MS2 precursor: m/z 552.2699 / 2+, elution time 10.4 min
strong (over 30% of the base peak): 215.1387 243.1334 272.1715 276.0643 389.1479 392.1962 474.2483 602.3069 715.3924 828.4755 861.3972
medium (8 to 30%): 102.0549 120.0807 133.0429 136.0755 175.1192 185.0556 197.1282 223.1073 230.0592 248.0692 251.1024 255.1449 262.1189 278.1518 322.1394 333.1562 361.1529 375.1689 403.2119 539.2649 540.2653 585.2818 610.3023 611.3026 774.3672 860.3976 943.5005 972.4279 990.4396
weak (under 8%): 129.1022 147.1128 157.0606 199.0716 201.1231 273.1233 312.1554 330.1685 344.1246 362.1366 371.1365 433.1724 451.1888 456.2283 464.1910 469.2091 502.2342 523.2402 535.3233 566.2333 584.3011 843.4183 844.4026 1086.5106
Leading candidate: C(cam)DLLQAMPR, very high, 99%
Modifications: carbamidomethylation on C1; Molecular formula: C45H78N14O14S2; Monoisotopic mass: 1102.5263 Da; Stretches of unproven order: none
Labelled peaks:
133.0429 a1
175.1192 y1
248.0692 a2
255.1449 y2-17
272.1715 y2
276.0643 b2
361.1529 a3
371.1365 b3-18
389.1479 b3
403.2119 y3
474.2483 y4
502.2342 b4
585.2818 y5-17
602.3069 y5
715.3924 y6
828.4755 y7
943.5005 y8

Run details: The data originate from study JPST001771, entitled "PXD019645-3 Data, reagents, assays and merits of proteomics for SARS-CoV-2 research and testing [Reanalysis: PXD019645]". Experimental condition: material: cells. The digestion used trypsin. Analysis was carried out on Orbitrap Fusion Lumos.